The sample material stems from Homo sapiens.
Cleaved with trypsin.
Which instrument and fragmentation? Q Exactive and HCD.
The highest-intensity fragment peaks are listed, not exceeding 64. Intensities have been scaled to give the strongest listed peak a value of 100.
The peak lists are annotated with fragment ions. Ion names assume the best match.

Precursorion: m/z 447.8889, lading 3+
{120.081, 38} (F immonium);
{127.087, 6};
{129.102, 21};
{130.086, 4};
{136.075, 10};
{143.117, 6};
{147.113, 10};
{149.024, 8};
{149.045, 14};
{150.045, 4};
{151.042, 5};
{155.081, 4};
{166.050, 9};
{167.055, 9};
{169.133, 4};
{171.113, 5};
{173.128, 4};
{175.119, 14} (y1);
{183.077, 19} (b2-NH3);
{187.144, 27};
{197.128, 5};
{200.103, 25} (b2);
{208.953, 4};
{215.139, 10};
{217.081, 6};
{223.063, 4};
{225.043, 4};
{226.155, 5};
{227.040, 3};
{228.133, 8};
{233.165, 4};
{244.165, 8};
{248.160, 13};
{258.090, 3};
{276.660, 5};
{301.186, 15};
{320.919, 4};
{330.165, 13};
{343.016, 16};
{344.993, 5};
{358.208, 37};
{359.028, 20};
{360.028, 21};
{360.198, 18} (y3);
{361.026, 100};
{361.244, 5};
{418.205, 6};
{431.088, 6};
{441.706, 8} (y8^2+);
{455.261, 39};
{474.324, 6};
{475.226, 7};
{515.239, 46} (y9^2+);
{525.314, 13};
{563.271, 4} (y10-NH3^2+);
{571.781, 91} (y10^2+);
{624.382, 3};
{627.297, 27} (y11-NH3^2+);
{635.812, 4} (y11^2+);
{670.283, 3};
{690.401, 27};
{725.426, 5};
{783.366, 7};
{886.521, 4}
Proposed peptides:
1. AQIFANTVDNAR + a sodium ion in place of a proton (+21.982 Da) (site open): strong, 90%
From protein: Keratin, type I cytoskeletal 18 (KRT18, P05783)
Location: 138-149